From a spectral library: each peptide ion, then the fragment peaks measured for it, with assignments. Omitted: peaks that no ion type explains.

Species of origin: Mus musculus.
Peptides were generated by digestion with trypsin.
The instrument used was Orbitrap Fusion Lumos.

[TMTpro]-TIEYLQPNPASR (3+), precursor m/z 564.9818
101.071 15 imm(Q)
102.055 6 imm(E)
136.076 66 imm(Y)
141.103 2 int. PA-CO
158.094 3 y1-NH3
169.097 4 int. PA
175.120 11 y1
184.109 5 int. PN-CO
212.104 15 int. PN
215.625 3 y4^2+
242.151 4 int. LQ
245.126 4 y2-NH3
256.129 3 int. PAS
262.152 2 y2
305.215 5 intact tag
316.162 2 y3-NH3
321.173 3 y6^2+
333.190 2 y3
376.198 3 y7-H2O^2+
378.271 2 a1
380.195 3 int. PNPA
406.264 20 b1
413.216 13 y4-NH3
430.243 30 y4
491.356 3 a2
501.341 2 b2-H2O
519.349 21 b2
527.261 6 y5-NH3
544.286 10 y5
620.398 10 a3
623.324 4 y6-H2O
624.315 3 y6-NH3
641.339 99 y6
648.391 100 b3
751.387 4 y7-H2O
752.372 13 y7-NH3
769.395 13 y7
783.461 17 a4
793.442 2 b4-H2O
811.455 51 b4
882.484 4 y8
896.548 3 a5
924.539 7 b5
Estimated probability: 99%

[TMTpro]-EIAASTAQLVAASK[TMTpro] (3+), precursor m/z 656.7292
101.071 20 imm(Q)
143.082 5 int. AA
145.098 5 int. TA-CO
171.113 6 int. VA
173.093 10 int. TA
185.165 6 int. LV-CO
200.104 16 int. AQ
213.160 5 int. LV
214.156 5 int. QL-CO
242.151 7 int. QL
301.152 7 int. TAQ
305.216 13 intact tag
434.258 21 b1
451.323 53 y1
538.354 73 y2
547.343 39 b2
591.379 5 y3-H2O
609.392 60 y3
618.381 100 b3
662.417 6 y4-H2O
680.429 80 y4
689.418 83 b4
758.440 46 b5-H2O
776.450 42 b5
779.499 28 y5
859.488 37 b6-H2O
877.499 25 b6
892.581 6 y6
930.524 16 b7-H2O
948.537 34 b7
1076.595 31 b8
Estimated probability: 99%

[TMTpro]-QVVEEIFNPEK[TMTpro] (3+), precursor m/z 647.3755
101.071 8 imm(Q)
102.055 55 imm(E)
120.081 89 imm(F)
305.217 58 intact tag
339.215 24 y3^2+
433.275 38 b1
451.322 100 y1
532.343 54 b2
580.366 24 y2
631.412 51 b3
677.418 52 y3
760.455 50 b4
889.498 83 b5
Estimated probability: 99%

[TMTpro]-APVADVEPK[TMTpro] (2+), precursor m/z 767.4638
169.134 8 int. PV-CO
197.130 6 int. PV
268.167 5 int. PVA
286.141 3 int. VAD
305.216 27 intact tag
348.258 29 a1
376.253 82 b1
383.194 15 int. PVAD
415.183 2 int. ADVE
451.323 15 y1
473.306 3 b2
482.265 2 int. PVADV
544.382 6 a3
548.375 100 y2
572.375 16 b3
611.308 5 int. PVADVE
643.410 6 b4
659.407 12 y3-H2O
677.420 10 y3
758.440 35 b5
776.487 12 y4
829.514 3 a6
857.507 11 b6
891.506 6 y5
958.555 3 a7
962.555 6 y6
986.553 18 b7
1140.661 2 y8-H2O
1158.673 11 y8
Estimated probability: 99%

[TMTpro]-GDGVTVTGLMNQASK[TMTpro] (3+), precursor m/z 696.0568
101.072 10 imm(Q)
104.053 18 imm(M)
305.215 45 intact tag
451.323 100 y1
477.268 15 b2
534.288 24 b3
538.354 66 y2
605.364 15 a4
609.396 36 y3
633.353 57 b4
716.392 43 b5-H2O
734.403 65 b5
833.470 21 b6
851.492 11 y5
991.554 26 b8
Estimated probability: 99%